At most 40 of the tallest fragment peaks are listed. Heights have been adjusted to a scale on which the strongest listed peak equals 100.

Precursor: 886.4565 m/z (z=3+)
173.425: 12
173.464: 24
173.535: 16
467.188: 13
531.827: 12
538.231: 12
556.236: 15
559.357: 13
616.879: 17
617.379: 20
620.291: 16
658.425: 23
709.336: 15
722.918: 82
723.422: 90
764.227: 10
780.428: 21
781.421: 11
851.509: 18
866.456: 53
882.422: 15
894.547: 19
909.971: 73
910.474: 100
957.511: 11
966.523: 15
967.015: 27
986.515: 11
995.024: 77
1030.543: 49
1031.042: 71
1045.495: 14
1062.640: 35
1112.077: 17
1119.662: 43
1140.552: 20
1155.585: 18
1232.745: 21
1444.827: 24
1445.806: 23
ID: ISFSYAGLSGDDPDLGPAHVVTVIAR (confidence 0.99)
Elemental formula: C119H185N31O38; Calculated monoisotopic mass: 2656.3497 Da; Stretches of unproven order: I1-F3, G10-D11, P13-D14, P17-A18, H19-V20, T22-R26
Peak identities: y5 559.357; y6 +V 658.425; y8 +HV 894.547; y10 +PA 1062.640; y10++ 531.827; y11 +G 1119.662; y12 +L 1232.745; y12++ 616.879; y14 +PD 1444.827; y14++ 722.918; y15++ +D 780.428; y17++ +GD 866.456; y18++ +S 909.971; y19++ +L 966.523; y20++ +G 995.024; y21++ +A 1030.543; y22++ +Y 1112.077; y23++ +S 1155.585; y19-H2O++ 957.511; y20-NH3++ 986.515; y12++ M+1 617.379; y14++ M+1 723.422; y18++ M+1 910.474; y21++ M+1 1031.042

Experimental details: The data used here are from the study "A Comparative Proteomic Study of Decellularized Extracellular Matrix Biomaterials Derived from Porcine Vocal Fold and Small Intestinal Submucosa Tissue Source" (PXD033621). The material is from Sus scrofa. Vocal fold dECM made by NaCl lysis, nuclease and isopropanol washes, then cryomilling. Lysates run as a single stacking gel band, reduced with DTT, alkylated with iodoacetic acid, trypsin digested. Nano-LC C18 3 h gradient, Orbitrap Fusion, HCD top speed. Experimental condition: material: vocal fold; treatment: native (not decellularized). Peptides were generated by digestion with trypsin. Run on Orbitrap Fusion.